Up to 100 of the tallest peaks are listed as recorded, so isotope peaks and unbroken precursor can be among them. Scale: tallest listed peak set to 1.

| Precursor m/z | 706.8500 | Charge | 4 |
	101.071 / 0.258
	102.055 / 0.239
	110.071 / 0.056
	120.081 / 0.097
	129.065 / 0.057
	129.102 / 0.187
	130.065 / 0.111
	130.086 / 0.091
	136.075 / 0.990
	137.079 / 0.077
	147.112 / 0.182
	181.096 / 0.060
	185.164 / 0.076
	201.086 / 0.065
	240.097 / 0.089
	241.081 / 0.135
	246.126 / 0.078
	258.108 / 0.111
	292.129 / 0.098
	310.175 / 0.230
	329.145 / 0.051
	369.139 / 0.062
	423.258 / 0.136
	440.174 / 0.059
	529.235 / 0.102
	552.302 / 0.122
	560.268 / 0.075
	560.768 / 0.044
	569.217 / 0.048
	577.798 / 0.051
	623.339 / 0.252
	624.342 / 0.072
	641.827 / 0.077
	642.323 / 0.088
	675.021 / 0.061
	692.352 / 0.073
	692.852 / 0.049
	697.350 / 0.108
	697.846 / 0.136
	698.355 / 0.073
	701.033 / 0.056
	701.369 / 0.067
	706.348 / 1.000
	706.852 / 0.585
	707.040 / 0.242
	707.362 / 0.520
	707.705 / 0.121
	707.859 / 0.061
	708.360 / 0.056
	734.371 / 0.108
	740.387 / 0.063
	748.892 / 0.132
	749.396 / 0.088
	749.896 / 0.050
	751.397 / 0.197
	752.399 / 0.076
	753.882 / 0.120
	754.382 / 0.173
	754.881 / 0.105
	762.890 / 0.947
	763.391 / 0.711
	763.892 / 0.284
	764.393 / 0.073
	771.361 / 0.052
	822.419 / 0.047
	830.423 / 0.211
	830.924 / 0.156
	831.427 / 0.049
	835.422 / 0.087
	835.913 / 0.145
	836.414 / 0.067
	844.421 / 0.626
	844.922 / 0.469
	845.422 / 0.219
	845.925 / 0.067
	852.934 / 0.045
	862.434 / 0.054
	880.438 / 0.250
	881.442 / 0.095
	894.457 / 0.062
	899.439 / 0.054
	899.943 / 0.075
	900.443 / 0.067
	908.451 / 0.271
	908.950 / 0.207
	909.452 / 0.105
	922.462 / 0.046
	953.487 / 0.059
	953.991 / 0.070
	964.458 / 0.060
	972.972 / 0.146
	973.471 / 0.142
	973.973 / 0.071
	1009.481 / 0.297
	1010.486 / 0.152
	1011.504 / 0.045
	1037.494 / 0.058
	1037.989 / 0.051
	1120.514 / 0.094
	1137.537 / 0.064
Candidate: QREDLEQVRQELYQEEQAEIYK
Assignment confidence: 95%
Modifications: none
Elemental formula: C121H190N34O44
Monoisotopic mass: 2823.3675 Da
Precursor error: +1.2 ppm
Source protein: Meiosis-specific nuclear structural protein 1 (MNS1, Q8NEH6)
Protein positions: 312-333
Protein's organism: Homo sapiens
Observed mass: 2823.371 Da
Order taken from the database: R2-D4, Q7-R9, E11-L12
Identified fragments:
- a1, 101.071
- E immonium, 102.055
- y1-H2O, 129.102
- y1-NH3, 130.086
- Y immonium, 136.075
- Y immonium+i, 137.079
- y1, 147.112
- int. AE, 201.086
- int. EQ-H2O, 240.097
- int. EQ, 258.108
- int. YQ, 292.129
- y2, 310.175
- int. EQA, 329.145
- y3, 423.258
- b4, 529.235
- y4, 552.302
- y9-H2O^2, 560.268
- y9-H2O^2+i, 560.768
- b9^2, 577.798
- y5, 623.339
- y5+i, 624.342
- b10^2, 641.827
- b5, 642.323
- precursor^4, 706.852
- y6-NH3, 734.371
- y6, 751.397
- y6+i, 752.399
- b12-H2O^2, 753.882
- b12-NH3^2, 754.382
- b12-NH3^2+i, 754.881
- b12^2, 762.890
- b12^2+i, 763.391
- b12^2+2i, 763.892
- b12^2+3i, 764.393
- b6, 771.361
- b13-H2O^2, 835.422
- b13^2, 844.421
- b13^2+i, 844.922
- b13^2+2i, 845.422
- b13^2+3i, 845.925
- y7-H2O, 862.434
- y7, 880.438
- y7+i, 881.442
- y21^3, 899.439
- b14-NH3^2, 899.943
- b14-NH3^2+i, 900.443
- b14^2, 908.451
- b14^2+i, 908.950
- b14^2+2i, 909.452
- b15-NH3^2, 964.458
- b15^2, 972.972
- b15^2+i, 973.471
- b15^2+2i, 973.973
- y8, 1009.481
- y8+i, 1010.486
- b16^2, 1037.494
- b16^2+i, 1037.989
- y9-NH3, 1120.514
- y9, 1137.537

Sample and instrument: This one is from Homo sapiens. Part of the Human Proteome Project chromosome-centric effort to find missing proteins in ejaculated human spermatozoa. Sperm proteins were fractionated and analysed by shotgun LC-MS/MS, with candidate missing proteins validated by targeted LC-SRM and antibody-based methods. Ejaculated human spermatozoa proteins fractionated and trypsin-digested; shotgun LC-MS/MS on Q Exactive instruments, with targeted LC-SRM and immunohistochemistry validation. Conditions of this sample: material: ejaculated spermatozoa. Digestion of the proteins employed trypsin. Tandem mass spectra were obtained by HCD.